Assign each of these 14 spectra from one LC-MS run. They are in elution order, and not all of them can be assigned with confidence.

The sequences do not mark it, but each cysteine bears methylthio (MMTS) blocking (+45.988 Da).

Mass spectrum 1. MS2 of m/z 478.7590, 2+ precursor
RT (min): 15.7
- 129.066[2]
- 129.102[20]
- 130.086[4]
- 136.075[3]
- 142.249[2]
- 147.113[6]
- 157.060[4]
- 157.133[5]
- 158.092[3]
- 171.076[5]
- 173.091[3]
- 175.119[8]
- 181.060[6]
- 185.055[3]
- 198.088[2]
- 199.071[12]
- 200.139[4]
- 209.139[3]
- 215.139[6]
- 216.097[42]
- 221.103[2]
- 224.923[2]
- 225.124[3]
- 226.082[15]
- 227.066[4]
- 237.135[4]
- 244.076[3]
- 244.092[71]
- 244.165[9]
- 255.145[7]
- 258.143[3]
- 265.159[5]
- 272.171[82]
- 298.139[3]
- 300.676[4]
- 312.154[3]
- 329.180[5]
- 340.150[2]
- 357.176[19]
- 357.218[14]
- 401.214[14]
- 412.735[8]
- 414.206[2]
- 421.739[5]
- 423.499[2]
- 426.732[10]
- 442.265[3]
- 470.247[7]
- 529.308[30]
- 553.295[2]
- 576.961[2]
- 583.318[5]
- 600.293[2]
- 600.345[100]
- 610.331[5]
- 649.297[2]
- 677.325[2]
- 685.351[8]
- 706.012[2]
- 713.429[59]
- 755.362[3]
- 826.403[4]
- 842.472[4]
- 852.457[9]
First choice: NELGGTIPR - 0.85
Intensity explained: 69%; Taxon: Marchantia polymorpha
Fragment ions:
- y1 +R, 175.119
- y2 +P, 272.171
- y6, 600.345
- y6(2+), 300.676
- y7 +L, 713.429
- y7(2+), 357.218
- y8 +E, 842.472
- y8(2+), 421.739
- b2 +NE, 244.092
- b3 +L, 357.176
- b7, 685.351
- y1-NH3, 158.092
- y2-NH3, 255.145
- y6-NH3, 583.318
- y8-H2O(2+), 412.735
- b2-H2O, 226.082
- b2-NH3, 227.066
- b3-NH3, 340.150
- a2, 216.097
- a3, 329.180
- parent-NH3(2+), 470.247
- TI internal, 215.139

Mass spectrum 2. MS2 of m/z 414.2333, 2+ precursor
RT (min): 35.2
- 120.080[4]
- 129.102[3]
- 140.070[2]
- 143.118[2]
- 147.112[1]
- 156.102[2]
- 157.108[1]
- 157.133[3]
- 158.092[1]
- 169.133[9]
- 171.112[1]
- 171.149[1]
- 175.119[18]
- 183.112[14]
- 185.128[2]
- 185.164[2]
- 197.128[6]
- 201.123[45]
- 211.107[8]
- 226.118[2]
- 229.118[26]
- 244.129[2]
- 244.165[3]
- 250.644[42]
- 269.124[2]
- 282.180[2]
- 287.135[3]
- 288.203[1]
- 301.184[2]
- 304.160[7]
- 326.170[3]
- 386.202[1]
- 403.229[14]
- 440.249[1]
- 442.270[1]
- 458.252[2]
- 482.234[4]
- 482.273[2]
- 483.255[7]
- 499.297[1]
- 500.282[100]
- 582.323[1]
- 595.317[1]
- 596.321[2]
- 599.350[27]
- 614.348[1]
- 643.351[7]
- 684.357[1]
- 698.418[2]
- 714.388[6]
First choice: EVVPVER - 0.98
Intensity explained: 81%; Taxon: Marchantia polymorpha
Fragment ions:
- y1 +R, 175.119
- y2 +E, 304.160
- y3 +V, 403.229
- y4 +P, 500.282
- y4(2+), 250.644
- y5 +V, 599.350
- y6 +V, 698.418
- b2 +EV, 229.118
- y1-H2O, 157.108
- y1-NH3, 158.092
- y2-NH3, 287.135
- y3-NH3, 386.202
- y4-H2O, 482.273
- y4-NH3, 483.255
- y5-NH3, 582.323
- b2-H2O, 211.107
- a2, 201.123
- VP-CO internal, 169.133
- VP internal, 197.128
- PVE internal, 326.170

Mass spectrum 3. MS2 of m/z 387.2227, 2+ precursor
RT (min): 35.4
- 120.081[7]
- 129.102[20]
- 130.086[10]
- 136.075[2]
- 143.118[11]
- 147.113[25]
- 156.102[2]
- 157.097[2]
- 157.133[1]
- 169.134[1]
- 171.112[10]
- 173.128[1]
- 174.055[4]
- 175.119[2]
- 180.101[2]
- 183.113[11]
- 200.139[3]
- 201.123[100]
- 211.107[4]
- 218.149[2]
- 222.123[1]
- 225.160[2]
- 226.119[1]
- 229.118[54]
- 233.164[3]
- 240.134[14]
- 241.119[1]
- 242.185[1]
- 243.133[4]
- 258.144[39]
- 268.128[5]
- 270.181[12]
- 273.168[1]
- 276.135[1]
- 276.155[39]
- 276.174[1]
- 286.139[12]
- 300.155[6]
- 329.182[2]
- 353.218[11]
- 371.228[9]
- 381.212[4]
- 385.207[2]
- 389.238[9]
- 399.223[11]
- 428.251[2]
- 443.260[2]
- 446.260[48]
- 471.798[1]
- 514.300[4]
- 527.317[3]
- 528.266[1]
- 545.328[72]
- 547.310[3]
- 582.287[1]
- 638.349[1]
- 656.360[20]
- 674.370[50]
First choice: VEVGIEK - 0.95
Intensity explained: 86%
Fragment ions:
- y1 +K, 147.113
- y2 +E, 276.155
- y3 +I, 389.238
- y4 +G, 446.260
- y5 +V, 545.328
- y5(2+), 273.168
- y6 +E, 674.370
- b2 +VE, 229.118
- b4 +VG, 385.207
- y1-H2O, 129.102
- y1-NH3, 130.086
- y2-H2O, 258.144
- y3-H2O, 371.228
- y4-H2O, 428.251
- y5-H2O, 527.317
- y6-H2O, 656.360
- b2-H2O, 211.107
- a2, 201.123
- GI-CO internal, 143.118
- VG internal, 157.097
- GI internal, 171.112
- IE internal, 243.133
- EVG-H2O internal, 268.128
- VGI internal, 270.181
- EVG internal, 286.139
- GIE internal, 300.155
- EVGI internal, 399.223

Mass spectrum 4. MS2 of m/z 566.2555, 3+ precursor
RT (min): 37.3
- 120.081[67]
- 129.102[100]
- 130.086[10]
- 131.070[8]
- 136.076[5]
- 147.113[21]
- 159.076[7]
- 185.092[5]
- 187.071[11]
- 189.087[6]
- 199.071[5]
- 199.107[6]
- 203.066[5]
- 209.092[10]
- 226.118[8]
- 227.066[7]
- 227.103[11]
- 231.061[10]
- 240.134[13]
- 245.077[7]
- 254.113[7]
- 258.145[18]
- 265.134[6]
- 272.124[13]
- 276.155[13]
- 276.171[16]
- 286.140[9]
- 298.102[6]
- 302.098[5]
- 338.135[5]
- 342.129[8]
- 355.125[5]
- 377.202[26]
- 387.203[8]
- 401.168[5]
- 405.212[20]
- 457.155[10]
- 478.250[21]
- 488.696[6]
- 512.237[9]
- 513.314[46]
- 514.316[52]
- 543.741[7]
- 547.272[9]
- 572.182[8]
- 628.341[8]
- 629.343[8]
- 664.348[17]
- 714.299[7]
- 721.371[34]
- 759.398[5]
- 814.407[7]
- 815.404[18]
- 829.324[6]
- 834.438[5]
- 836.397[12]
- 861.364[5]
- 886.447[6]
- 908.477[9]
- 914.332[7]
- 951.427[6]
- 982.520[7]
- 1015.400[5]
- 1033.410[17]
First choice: unidentified

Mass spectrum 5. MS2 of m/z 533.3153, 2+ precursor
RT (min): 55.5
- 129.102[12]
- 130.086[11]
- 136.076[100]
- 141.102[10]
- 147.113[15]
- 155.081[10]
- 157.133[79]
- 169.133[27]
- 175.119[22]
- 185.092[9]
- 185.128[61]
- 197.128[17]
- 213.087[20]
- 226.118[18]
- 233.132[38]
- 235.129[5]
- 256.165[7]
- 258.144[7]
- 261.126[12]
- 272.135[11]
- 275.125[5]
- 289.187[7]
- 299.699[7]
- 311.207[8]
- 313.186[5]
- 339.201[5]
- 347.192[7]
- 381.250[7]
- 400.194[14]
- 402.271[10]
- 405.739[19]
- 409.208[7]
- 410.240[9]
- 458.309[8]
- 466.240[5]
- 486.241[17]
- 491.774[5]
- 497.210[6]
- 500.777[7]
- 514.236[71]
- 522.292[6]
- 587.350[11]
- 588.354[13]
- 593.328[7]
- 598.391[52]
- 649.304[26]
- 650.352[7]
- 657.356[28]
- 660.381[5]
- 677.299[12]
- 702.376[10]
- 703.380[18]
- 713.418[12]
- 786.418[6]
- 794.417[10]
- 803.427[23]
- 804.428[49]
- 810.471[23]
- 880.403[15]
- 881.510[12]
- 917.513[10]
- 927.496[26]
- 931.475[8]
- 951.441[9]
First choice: AIAPDPVIAAK - 0.95
Intensity explained: 32%; Taxon: Marchantia polymorpha
Fragment ions:
- y1 +K, 147.113
- y3 +AA, 289.187
- y4 +I, 402.271
- y6 +PV, 598.391
- y6(2+), 299.699
- y7 +D, 713.418
- y8 +P, 810.471
- y8(2+), 405.739
- y9 +A, 881.510
- b2 +AI, 185.128
- b3 +A, 256.165
- y1-H2O, 129.102
- y1-NH3, 130.086
- a2, 157.133
- PVIA internal, 381.250
- PDPV internal, 409.208
- PDPVI internal, 522.292
- PDPVIA internal, 593.328
Likely also present: RDQNYPGAIAIHHPNVAEK (4+, m/z 533.28): b2 272.135, y3 347.192, b3 400.194, b4 514.236, y6 657.356, b5 677.299, y7 794.417, y8 931.475

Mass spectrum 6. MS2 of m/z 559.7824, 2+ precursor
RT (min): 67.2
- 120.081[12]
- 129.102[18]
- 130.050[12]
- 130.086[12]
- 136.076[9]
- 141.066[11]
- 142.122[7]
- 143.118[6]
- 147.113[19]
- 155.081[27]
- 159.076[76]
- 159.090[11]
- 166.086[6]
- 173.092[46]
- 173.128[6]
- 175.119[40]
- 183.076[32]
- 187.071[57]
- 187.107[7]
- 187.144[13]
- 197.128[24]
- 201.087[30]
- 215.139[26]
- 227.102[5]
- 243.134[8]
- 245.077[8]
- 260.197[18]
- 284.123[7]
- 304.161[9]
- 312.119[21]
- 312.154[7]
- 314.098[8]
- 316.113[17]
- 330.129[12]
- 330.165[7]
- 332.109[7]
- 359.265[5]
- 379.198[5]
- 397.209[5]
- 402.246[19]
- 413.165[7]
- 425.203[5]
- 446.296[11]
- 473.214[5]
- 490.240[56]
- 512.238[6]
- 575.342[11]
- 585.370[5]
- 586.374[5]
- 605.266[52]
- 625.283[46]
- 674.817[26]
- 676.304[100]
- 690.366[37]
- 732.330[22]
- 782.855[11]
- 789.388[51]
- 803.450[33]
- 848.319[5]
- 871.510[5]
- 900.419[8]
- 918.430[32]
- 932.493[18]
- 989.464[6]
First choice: DAELDESVLK - 0.99
Intensity explained: 28%; Taxon: Marchantia polymorpha
Fragment ions:
- y1 +K, 147.113
- y2 +L, 260.197
- y3 +V, 359.265
- y4 +S, 446.296
- y5 +E, 575.342
- y6 +D, 690.366
- y7 +L, 803.450
- y8 +E, 932.493
- b2 +DA, 187.071
- b3 +E, 316.113
- y1-H2O, 129.102
- y1-NH3, 130.086
- a2, 159.076
- DES-H2O internal, 314.098
- DES internal, 332.109

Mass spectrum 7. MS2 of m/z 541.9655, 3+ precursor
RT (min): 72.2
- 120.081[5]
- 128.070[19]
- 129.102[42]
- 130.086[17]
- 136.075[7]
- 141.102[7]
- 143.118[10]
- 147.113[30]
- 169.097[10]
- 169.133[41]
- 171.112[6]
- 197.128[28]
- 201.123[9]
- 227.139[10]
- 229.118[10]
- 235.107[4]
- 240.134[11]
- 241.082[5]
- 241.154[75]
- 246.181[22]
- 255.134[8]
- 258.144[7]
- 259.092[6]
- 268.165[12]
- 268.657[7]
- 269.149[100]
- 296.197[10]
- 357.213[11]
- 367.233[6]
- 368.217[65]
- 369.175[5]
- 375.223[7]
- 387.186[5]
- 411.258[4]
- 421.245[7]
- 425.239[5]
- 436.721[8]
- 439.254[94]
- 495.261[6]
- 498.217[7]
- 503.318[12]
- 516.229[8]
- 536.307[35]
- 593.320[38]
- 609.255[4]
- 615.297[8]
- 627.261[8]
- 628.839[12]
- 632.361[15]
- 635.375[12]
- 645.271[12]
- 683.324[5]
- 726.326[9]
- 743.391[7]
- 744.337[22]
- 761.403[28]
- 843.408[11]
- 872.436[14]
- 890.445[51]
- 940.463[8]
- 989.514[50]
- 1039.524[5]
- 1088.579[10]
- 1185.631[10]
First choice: unassigned

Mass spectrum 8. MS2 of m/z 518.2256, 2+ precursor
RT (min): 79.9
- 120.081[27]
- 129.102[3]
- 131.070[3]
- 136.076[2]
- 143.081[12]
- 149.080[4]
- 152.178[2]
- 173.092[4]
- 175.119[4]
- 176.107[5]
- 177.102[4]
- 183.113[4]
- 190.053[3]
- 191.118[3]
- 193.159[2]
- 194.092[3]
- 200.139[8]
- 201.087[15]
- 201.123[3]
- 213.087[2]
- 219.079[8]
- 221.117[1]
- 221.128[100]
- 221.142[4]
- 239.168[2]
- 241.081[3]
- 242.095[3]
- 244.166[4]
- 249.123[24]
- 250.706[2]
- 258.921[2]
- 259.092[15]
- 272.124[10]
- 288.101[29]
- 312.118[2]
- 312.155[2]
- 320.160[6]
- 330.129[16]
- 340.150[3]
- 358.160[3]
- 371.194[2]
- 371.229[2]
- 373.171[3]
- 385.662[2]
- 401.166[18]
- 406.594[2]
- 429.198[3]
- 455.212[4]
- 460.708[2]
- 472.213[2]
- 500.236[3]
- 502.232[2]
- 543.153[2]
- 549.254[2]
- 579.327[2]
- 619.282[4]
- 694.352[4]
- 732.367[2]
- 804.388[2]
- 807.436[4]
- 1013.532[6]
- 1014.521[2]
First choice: no confident match

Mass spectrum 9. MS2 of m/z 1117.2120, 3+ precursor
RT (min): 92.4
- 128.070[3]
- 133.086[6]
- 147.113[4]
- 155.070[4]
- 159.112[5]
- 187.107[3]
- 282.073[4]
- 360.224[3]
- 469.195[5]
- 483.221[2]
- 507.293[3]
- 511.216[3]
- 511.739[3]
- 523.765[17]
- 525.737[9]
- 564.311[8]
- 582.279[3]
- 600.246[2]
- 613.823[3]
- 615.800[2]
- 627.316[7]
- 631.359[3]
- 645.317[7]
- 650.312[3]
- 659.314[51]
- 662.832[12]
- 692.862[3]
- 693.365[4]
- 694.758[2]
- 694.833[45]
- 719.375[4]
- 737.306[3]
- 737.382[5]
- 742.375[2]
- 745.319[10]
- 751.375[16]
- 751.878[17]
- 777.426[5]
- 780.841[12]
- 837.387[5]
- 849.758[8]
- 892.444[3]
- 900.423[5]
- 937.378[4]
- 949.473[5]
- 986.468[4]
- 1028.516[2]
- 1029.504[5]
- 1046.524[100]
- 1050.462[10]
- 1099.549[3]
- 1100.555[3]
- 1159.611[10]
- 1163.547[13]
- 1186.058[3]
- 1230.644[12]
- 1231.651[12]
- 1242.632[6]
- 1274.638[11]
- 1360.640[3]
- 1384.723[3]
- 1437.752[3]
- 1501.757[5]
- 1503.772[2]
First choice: unknown

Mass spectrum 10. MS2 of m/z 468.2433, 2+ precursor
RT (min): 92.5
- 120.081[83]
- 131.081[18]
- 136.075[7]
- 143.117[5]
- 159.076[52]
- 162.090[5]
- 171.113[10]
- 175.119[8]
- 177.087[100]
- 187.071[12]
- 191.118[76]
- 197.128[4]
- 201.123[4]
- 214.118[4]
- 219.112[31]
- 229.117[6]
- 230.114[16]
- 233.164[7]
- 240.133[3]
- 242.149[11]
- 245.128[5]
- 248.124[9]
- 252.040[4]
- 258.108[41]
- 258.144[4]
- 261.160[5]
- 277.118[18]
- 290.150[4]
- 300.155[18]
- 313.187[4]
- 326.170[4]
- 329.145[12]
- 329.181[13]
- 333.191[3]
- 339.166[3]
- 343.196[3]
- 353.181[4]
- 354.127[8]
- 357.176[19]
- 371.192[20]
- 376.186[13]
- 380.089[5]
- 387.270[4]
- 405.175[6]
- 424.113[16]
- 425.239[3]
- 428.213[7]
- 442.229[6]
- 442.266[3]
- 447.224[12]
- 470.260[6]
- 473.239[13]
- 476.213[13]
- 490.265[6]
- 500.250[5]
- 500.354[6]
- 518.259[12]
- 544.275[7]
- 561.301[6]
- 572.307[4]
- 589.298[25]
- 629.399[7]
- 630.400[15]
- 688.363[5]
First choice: AFLDAAVASA - 0.85
Intensity explained: 73%
Fragment ions:
- y2 +SA, 177.087
- y3 +A, 248.124
- b2 +AF, 219.112
- b4 +LD, 447.224
- b5 +A, 518.259
- b6 +A, 589.298
- b7 +V, 688.363
- y2-H2O, 159.076
- y3-H2O, 230.114
- y4-H2O, 329.181
- b5-H2O, 500.250
- a2, 191.118
- a5, 490.265
- a6, 561.301
- AV-CO internal, 143.117
- AV internal, 171.113
- DA internal, 187.071
- LD-CO internal, 201.123
- LD internal, 229.117
- FL-CO internal, 233.164
- VAS-H2O internal, 240.133
- AAV internal, 242.149
- DAA internal, 258.108
- VAS internal, 258.144
- FL internal, 261.160
- LDA internal, 300.155
- AAVA internal, 313.187
- DAAV internal, 357.176
- LDAA internal, 371.192
- FLD internal, 376.186
- imm F, 120.081

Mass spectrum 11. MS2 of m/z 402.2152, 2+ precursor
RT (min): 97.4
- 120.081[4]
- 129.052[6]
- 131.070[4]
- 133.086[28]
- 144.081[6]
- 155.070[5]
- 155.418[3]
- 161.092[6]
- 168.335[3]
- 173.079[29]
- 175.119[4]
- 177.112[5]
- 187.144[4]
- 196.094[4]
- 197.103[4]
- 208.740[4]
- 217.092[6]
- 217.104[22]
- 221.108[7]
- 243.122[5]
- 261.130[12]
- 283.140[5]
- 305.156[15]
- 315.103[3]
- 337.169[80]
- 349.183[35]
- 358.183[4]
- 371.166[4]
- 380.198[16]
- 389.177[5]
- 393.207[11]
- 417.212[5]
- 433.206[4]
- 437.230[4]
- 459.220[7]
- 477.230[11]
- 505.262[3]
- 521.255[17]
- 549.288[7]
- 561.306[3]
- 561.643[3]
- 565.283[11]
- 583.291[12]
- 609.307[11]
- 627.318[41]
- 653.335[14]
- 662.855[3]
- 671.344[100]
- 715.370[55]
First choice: not identified

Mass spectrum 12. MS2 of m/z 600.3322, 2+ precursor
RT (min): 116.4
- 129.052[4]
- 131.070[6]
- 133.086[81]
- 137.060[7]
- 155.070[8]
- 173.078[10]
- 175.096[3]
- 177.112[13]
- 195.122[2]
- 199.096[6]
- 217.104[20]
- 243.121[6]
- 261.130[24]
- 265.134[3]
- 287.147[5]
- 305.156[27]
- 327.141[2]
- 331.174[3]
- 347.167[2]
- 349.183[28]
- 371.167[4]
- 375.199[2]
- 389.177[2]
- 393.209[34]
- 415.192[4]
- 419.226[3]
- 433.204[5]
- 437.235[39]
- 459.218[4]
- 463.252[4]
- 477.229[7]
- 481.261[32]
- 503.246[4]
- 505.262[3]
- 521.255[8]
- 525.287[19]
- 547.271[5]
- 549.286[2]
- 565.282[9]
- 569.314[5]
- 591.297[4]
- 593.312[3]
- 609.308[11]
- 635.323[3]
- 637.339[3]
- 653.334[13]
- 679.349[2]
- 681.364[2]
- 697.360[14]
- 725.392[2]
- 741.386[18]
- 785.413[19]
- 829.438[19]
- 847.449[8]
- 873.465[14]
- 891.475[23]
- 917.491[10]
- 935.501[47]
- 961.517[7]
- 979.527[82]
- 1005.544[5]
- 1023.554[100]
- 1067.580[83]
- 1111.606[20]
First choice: unassigned

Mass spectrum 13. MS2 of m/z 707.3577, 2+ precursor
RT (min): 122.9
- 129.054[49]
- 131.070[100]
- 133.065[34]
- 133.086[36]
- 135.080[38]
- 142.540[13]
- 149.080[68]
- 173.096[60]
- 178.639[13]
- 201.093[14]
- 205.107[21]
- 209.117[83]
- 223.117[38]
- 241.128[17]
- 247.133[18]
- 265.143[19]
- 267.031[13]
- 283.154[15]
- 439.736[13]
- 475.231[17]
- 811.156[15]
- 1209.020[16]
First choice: no reliable match

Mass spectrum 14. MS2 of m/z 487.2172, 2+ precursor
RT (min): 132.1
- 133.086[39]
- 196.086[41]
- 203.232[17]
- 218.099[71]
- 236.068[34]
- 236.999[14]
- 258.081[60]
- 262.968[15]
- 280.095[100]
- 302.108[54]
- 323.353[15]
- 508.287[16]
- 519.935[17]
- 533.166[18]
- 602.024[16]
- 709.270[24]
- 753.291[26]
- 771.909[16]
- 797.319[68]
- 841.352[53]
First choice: unknown

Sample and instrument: In terms of species, the sample is from Marchantia polymorpha. The protease here was trypsin. The measurements used Orbitrap Exploris 480 as the mass spectrometer and HCD for fragmentation.